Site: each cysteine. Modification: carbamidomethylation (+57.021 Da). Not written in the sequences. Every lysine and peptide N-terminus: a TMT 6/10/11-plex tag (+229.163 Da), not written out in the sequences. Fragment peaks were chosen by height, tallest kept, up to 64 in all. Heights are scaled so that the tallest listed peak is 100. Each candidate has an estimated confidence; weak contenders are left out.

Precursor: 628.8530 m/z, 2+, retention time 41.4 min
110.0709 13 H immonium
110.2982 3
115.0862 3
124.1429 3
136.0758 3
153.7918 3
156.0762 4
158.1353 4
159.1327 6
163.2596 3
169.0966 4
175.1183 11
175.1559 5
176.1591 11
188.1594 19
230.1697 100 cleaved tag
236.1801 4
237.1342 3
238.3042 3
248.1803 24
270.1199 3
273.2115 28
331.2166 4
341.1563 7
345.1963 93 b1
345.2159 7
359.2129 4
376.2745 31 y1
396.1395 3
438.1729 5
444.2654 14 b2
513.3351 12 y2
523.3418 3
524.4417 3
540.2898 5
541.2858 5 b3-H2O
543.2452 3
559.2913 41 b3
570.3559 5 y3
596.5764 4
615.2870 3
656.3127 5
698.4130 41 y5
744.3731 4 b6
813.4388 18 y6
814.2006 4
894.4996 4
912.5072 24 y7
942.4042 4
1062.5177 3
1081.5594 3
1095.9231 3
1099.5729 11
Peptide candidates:
  N(+0.98)VN(+0.98)AGGHK: firm, 99%
Mods: deamidation on N1 and deamidation on N3 | Matched intensity: 63% | Bond coverage: 6 of 7 | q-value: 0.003 | Neutral mass: 1255.691 Da | Stretches of unproven order: A4-G5

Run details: The material is from Homo sapiens. Sample conditions: strain: KKU-213; material: biliary tract cancer cells; extract: whole proteome. The digestion used trypsin. Instrument for these spectra: Q Exactive.